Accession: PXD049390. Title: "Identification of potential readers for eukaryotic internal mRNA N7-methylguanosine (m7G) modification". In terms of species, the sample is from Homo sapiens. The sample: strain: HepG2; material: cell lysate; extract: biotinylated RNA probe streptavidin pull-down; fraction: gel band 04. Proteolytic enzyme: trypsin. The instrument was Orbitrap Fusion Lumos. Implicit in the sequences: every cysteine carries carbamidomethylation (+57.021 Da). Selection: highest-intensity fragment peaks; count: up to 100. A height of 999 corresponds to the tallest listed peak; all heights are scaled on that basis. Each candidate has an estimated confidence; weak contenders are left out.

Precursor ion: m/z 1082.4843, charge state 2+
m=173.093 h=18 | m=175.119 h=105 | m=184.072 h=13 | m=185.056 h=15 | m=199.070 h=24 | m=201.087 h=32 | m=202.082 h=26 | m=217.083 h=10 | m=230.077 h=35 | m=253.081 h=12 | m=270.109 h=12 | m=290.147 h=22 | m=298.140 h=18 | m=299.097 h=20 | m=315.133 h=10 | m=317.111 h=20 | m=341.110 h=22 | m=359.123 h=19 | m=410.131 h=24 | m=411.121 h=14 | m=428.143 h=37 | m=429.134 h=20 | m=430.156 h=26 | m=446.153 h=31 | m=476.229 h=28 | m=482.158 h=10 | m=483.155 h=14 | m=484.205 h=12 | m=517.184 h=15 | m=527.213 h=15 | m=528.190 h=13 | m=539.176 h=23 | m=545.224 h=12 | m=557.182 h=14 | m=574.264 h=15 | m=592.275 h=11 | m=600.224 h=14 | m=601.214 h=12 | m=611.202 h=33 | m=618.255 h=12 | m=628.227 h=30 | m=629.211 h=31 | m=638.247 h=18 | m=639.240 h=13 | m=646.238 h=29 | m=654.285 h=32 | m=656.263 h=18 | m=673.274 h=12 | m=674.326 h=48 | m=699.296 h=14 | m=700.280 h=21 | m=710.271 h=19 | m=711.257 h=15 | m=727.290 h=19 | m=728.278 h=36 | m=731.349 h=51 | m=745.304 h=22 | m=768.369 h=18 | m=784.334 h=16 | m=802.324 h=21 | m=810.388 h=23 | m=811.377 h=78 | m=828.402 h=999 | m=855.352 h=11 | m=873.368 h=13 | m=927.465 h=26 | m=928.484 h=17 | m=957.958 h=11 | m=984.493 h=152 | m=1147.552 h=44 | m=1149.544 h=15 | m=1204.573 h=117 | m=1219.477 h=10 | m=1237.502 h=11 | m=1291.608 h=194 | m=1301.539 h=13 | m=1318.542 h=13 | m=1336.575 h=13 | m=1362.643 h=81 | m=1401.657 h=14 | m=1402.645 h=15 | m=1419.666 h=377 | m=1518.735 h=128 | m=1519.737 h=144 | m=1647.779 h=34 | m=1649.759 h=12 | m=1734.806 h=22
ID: AENN[+0.9840]SEVGASGYGVPGPTWDR (confidence 90%) or AEN[+0.9840]NSEVGASGYGVPGPTWDR (confidence 10%)
The site of the modification is ambiguous.
Formula: C92H134N26O35; Theoretical neutral mass: 2162.9505 Da; Mass error: +1.6 ppm; Explained intensity: 85%; Bonds covered: 18 of 20; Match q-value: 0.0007; Order not shown by the fragments: A1-E2, P17-T18
Marked peaks, taking the likeliest candidate: 828.402 [y7], 1419.666 [y14], 1291.608 [y12], 984.493 [y9], 1519.737 [y15 M+1], 1518.735 [y15], 1204.573 [y11], 175.119 [y1], 1362.643 [y13], 811.377 [y7-NH3], 731.349 [y6], 674.326 [y5], 1147.552 [y10], 728.278 [b7-NH3], 230.077 [int. NN[+0.9840]], 1647.779 [y16], 201.087 [b2], 654.285 [int. PGPTWD], 629.211 [b6-NH3], 446.153 [int. ENN[+0.9840]S], 628.227 [b6-H2O], 646.238 [b6], 476.229 [y3], 430.156 [b4], 202.082 [int. NN[+0.9840]-CO], 927.465 [y8], 199.070 [int. SE-H2O], 810.388 [y7-H2O], 290.147 [y2], 341.110 [int. ENN[+0.9840]-H2O], 745.304 [b7], 1734.806 [y17], 802.324 [b8], 317.111 [int. NN[+0.9840]S], 299.097 [int. NN[+0.9840]S-H2O], 359.123 [int. ENN[+0.9840]], 727.290 [b7-H2O], 173.093 [a2], 1402.645 [y14-NH3], 517.184 [b5], 1401.657 [y14-H2O], 1318.542 [b14-H2O], 1336.575 [b14], 873.368 [b9], 855.352 [b9-H2O], 1237.502 [b13], 1219.477 [b13-H2O], 217.083 [int. SE], 315.133 [b3]